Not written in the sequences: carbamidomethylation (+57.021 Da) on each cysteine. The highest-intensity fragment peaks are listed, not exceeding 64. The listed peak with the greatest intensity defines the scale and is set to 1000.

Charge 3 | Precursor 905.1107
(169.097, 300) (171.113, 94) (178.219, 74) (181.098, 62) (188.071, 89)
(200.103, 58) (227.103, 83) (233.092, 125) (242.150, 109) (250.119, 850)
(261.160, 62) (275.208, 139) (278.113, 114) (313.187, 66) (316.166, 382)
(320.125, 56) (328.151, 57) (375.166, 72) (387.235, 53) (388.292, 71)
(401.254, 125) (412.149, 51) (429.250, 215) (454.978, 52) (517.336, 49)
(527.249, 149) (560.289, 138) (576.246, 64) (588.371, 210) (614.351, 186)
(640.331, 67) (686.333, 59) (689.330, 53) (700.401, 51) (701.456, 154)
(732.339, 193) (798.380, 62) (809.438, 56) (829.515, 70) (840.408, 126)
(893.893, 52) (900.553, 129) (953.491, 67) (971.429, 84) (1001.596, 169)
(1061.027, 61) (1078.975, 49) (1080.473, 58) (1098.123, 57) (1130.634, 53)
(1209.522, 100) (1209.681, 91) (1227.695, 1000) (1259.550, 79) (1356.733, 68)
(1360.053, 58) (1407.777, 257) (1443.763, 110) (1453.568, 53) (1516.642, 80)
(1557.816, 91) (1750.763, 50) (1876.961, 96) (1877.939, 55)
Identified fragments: 169.10 int(PA), 200.10 int(AQ), 227.10 int(EP), 242.15 int(QI), 250.12 a2, 261.16 int(FL), 275.21 y2, 278.11 b2, 313.19 int(AQI), 316.17 int(PAF), 320.13 int(GDF), 328.15 int(PET), 375.17 b3, 388.29 y3, 429.25 int(PAFL), 517.34 y4, 527.25 int(PETAQ), 560.29 int(PAFLM), 576.25 b5-NH3, 588.37 y5, 614.35 y11^2, 640.33 int(PETAQI), 689.33 b6-NH3, 701.46 y6, 829.52 y7, 900.55 y8, 1001.60 y9, 1061.03 y19^2, 1130.63 y10, 1209.68 y11-H2O, 1227.70 y11, 1356.73 y12, 1443.76 y13, 1557.82 y14
Peptide: NYPAFLMGDFNSEPETAQIAEIKK
Match probability: 99%
Mods: none
Monoisotopic mass: 2712.3105 Da
Precursor mass error: -0.1 ppm
Share of listed intensity explained: 69%
Cleavages seen: 16 of 23
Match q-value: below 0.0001
Protein: Endonuclease/exonuclease/phosphatase (Fjoh_1565, A5FJM3)
Protein positions: 184-207

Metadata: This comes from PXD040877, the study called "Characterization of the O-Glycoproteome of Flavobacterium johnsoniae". Taxon: Flavobacterium johnsoniae UW101. The sample: strain: UW101; extract: SDS-PAGE gel bands, trypsin digest. Proteins were cut into peptides with trypsin. Instrument | Orbitrap Fusion Lumos.